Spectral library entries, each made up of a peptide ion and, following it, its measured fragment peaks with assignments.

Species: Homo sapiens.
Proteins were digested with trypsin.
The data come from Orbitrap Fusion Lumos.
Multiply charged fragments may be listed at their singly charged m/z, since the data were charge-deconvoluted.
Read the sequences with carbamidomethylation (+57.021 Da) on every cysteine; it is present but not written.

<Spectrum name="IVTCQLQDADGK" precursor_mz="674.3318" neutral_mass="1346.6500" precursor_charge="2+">
<ions>
  <ion mz="129.102" intensity="4" label="y1-18"/>
  <ion mz="136.076" intensity="5"/>
  <ion mz="148.046" intensity="2"/>
  <ion mz="148.054" intensity="6"/>
  <ion mz="148.072" intensity="7"/>
  <ion mz="148.080" intensity="6"/>
  <ion mz="173.128" intensity="2" label="int. VT-28"/>
  <ion mz="185.165" intensity="26" label="a2"/>
  <ion mz="186.124" intensity="3" label="y2-18"/>
  <ion mz="201.123" intensity="3" label="int. VT"/>
  <ion mz="204.134" intensity="11" label="y2"/>
  <ion mz="213.159" intensity="20" label="b2"/>
  <ion mz="245.077" intensity="10"/>
  <ion mz="262.085" intensity="7" label="int. TC"/>
  <ion mz="314.206" intensity="3" label="b3"/>
  <ion mz="315.166" intensity="4"/>
  <ion mz="319.161" intensity="2" label="y3"/>
  <ion mz="358.160" intensity="7"/>
  <ion mz="390.143" intensity="4" label="int. TCQ"/>
  <ion mz="390.197" intensity="2" label="y4"/>
  <ion mz="505.224" intensity="9" label="y5"/>
  <ion mz="560.278" intensity="21"/>
  <ion mz="563.280" intensity="2"/>
  <ion mz="633.280" intensity="10" label="y6"/>
  <ion mz="659.346" intensity="9"/>
  <ion mz="665.765" intensity="3"/>
  <ion mz="676.360" intensity="2"/>
  <ion mz="746.368" intensity="20" label="y7"/>
  <ion mz="848.419" intensity="6"/>
  <ion mz="857.400" intensity="7" label="y8-17"/>
  <ion mz="874.421" intensity="16" label="y8"/>
  <ion mz="920.433" intensity="15"/>
  <ion mz="935.452" intensity="13"/>
  <ion mz="991.467" intensity="13"/>
  <ion mz="1034.448" intensity="24"/>
  <ion mz="1034.456" intensity="4" label="y9"/>
  <ion mz="1135.501" intensity="100" label="y10"/>
  <ion mz="1302.630" intensity="3"/>
  <ion mz="1329.641" intensity="13"/>
  <ion mz="1347.635" intensity="36"/>
</ions>
</Spectrum>
Posterior probability: 99%

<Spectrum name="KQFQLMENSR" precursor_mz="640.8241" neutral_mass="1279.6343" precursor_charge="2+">
<ions>
  <ion mz="120.081" intensity="2" label="imm. F"/>
  <ion mz="129.102" intensity="7"/>
  <ion mz="234.123" intensity="8"/>
  <ion mz="239.150" intensity="2" label="b2-18"/>
  <ion mz="240.135" intensity="2" label="b2-17"/>
  <ion mz="262.119" intensity="2"/>
  <ion mz="292.106" intensity="1"/>
  <ion mz="505.237" intensity="1" label="y4"/>
  <ion mz="511.715" intensity="1"/>
  <ion mz="567.773" intensity="2" label="y9-18^2"/>
  <ion mz="636.280" intensity="2" label="y5"/>
  <ion mz="725.927" intensity="1"/>
  <ion mz="749.361" intensity="5" label="y6"/>
  <ion mz="877.419" intensity="5" label="y7"/>
  <ion mz="931.448" intensity="1"/>
  <ion mz="1018.480" intensity="15"/>
  <ion mz="1024.487" intensity="32" label="y8"/>
  <ion mz="1025.603" intensity="1"/>
  <ion mz="1152.544" intensity="13" label="y9"/>
  <ion mz="1263.618" intensity="7"/>
  <ion mz="1280.641" intensity="100" label="p"/>
</ions>
</Spectrum>
Posterior probability: 99%

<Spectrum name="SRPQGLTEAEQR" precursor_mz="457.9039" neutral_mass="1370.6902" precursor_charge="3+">
<ions>
  <ion mz="129.102" intensity="30"/>
  <ion mz="157.133" intensity="22"/>
  <ion mz="175.119" intensity="40" label="y1"/>
  <ion mz="203.102" intensity="15"/>
  <ion mz="235.119" intensity="13"/>
  <ion mz="303.177" intensity="26" label="y2"/>
  <ion mz="379.829" intensity="15"/>
  <ion mz="403.525" intensity="14"/>
  <ion mz="412.223" intensity="13"/>
  <ion mz="432.219" intensity="21" label="y3"/>
  <ion mz="439.796" intensity="81"/>
  <ion mz="443.880" intensity="13"/>
  <ion mz="449.721" intensity="13"/>
  <ion mz="475.261" intensity="56"/>
  <ion mz="503.256" intensity="96" label="y4"/>
  <ion mz="526.272" intensity="100" label="b5"/>
  <ion mz="549.760" intensity="20"/>
  <ion mz="564.241" intensity="55"/>
  <ion mz="586.294" intensity="13"/>
  <ion mz="587.296" intensity="16"/>
  <ion mz="601.294" intensity="24"/>
  <ion mz="603.318" intensity="20"/>
  <ion mz="604.321" intensity="21"/>
  <ion mz="611.362" intensity="56" label="a6"/>
  <ion mz="613.266" intensity="12"/>
  <ion mz="614.284" intensity="19" label="y5-18"/>
  <ion mz="632.298" intensity="63" label="y5"/>
  <ion mz="639.358" intensity="64" label="b6"/>
  <ion mz="641.336" intensity="21"/>
  <ion mz="684.305" intensity="21"/>
  <ion mz="688.324" intensity="20"/>
  <ion mz="695.281" intensity="20"/>
  <ion mz="696.281" intensity="37"/>
  <ion mz="731.405" intensity="24"/>
  <ion mz="733.346" intensity="94" label="y6"/>
  <ion mz="740.403" intensity="22" label="b7"/>
  <ion mz="797.390" intensity="21"/>
  <ion mz="913.541" intensity="66"/>
  <ion mz="1335.664" intensity="30"/>
  <ion mz="1353.686" intensity="52"/>
</ions>
</Spectrum>
Posterior probability: 99%

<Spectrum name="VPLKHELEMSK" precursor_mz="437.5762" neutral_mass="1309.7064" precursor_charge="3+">
<ions>
  <ion mz="129.102" intensity="12" label="y1-18"/>
  <ion mz="130.086" intensity="3" label="y1-17"/>
  <ion mz="136.076" intensity="15"/>
  <ion mz="147.113" intensity="7" label="y1"/>
  <ion mz="169.133" intensity="2" label="a2"/>
  <ion mz="173.128" intensity="2"/>
  <ion mz="175.119" intensity="2"/>
  <ion mz="183.149" intensity="5"/>
  <ion mz="185.165" intensity="3"/>
  <ion mz="211.144" intensity="2" label="b4-17^2"/>
  <ion mz="234.144" intensity="4" label="y2"/>
  <ion mz="242.185" intensity="2" label="int. LK"/>
  <ion mz="252.156" intensity="3"/>
  <ion mz="272.171" intensity="4"/>
  <ion mz="288.202" intensity="2"/>
  <ion mz="298.106" intensity="2"/>
  <ion mz="324.130" intensity="2"/>
  <ion mz="339.238" intensity="2" label="int. PLK"/>
  <ion mz="365.185" intensity="4" label="y3"/>
  <ion mz="406.694" intensity="2"/>
  <ion mz="407.186" intensity="2"/>
  <ion mz="458.287" intensity="2"/>
  <ion mz="494.227" intensity="2" label="y4"/>
  <ion mz="607.322" intensity="8"/>
  <ion mz="690.340" intensity="2"/>
  <ion mz="718.423" intensity="2" label="int. PLKHEL"/>
  <ion mz="736.354" intensity="4" label="y6"/>
  <ion mz="847.466" intensity="4"/>
  <ion mz="852.444" intensity="2"/>
  <ion mz="853.399" intensity="5"/>
  <ion mz="856.410" intensity="5"/>
  <ion mz="873.413" intensity="31" label="y7"/>
  <ion mz="873.546" intensity="5"/>
  <ion mz="1001.506" intensity="17" label="y8"/>
  <ion mz="1065.538" intensity="3"/>
  <ion mz="1097.474" intensity="4"/>
  <ion mz="1114.591" intensity="15" label="y9"/>
  <ion mz="1193.635" intensity="7" label="y10-18"/>
  <ion mz="1211.644" intensity="100" label="y10"/>
  <ion mz="1310.598" intensity="4"/>
</ions>
</Spectrum>
Posterior probability: 99%

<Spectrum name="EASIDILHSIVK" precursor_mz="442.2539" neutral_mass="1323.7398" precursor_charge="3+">
<ions>
  <ion mz="120.081" intensity="3"/>
  <ion mz="129.102" intensity="5" label="y1-18"/>
  <ion mz="130.086" intensity="6" label="y1-17"/>
  <ion mz="136.076" intensity="5"/>
  <ion mz="147.113" intensity="8" label="y1"/>
  <ion mz="155.082" intensity="17"/>
  <ion mz="155.118" intensity="3"/>
  <ion mz="173.092" intensity="7" label="a2"/>
  <ion mz="173.128" intensity="30" label="int. SI-28"/>
  <ion mz="175.119" intensity="6"/>
  <ion mz="183.076" intensity="10" label="b2-18"/>
  <ion mz="201.123" intensity="27" label="int. SI"/>
  <ion mz="229.118" intensity="10" label="int. ID"/>
  <ion mz="246.181" intensity="4" label="y2"/>
  <ion mz="270.108" intensity="4" label="b3-18"/>
  <ion mz="290.145" intensity="3"/>
  <ion mz="292.182" intensity="4" label="y5^2"/>
  <ion mz="316.150" intensity="7" label="int. SID"/>
  <ion mz="337.186" intensity="11"/>
  <ion mz="355.197" intensity="4"/>
  <ion mz="361.182" intensity="8"/>
  <ion mz="386.182" intensity="2"/>
  <ion mz="446.297" intensity="9" label="y4"/>
  <ion mz="459.803" intensity="4"/>
  <ion mz="459.839" intensity="4"/>
  <ion mz="479.260" intensity="2" label="int. DILH"/>
  <ion mz="531.288" intensity="4" label="b10-18^2"/>
  <ion mz="566.293" intensity="3"/>
  <ion mz="583.355" intensity="21" label="y5"/>
  <ion mz="661.364" intensity="5"/>
  <ion mz="679.379" intensity="5"/>
  <ion mz="696.439" intensity="38" label="y6"/>
  <ion mz="778.443" intensity="6"/>
  <ion mz="787.430" intensity="3"/>
  <ion mz="809.523" intensity="17" label="y7"/>
  <ion mz="924.550" intensity="100" label="y8"/>
  <ion mz="1037.635" intensity="15" label="y9"/>
  <ion mz="1124.665" intensity="16" label="y10"/>
  <ion mz="1322.572" intensity="10"/>
  <ion mz="1549.682" intensity="11"/>
</ions>
</Spectrum>
Posterior probability: 99%